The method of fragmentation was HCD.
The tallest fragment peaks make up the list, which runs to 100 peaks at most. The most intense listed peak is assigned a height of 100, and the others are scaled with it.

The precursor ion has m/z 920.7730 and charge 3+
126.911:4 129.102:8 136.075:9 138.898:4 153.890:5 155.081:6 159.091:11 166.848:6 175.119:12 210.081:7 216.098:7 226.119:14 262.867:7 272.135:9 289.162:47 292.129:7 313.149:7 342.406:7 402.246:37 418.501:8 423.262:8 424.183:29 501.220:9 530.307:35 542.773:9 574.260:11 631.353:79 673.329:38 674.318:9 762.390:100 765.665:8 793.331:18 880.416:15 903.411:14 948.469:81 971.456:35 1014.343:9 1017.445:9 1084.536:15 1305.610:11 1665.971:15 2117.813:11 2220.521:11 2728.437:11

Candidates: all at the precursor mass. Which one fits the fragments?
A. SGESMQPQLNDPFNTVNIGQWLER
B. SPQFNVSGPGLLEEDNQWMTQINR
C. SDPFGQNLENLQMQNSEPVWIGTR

B
Per candidate, the matched b and y ions number 1 for A, 13 for B and 1 for C.

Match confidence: 99%
Peak assignments:
ion	m/z
int GP	155.081
imm. W	159.091
y1	175.119
int PQ	226.119
y2-NH3	272.135
y2	289.162
b3	313.149
y3	402.246
y4	530.307
b5	574.260
y5	631.353
b6	673.329
y6	762.390
y7	948.469
b10	971.456
b11	1084.536
y10	1305.610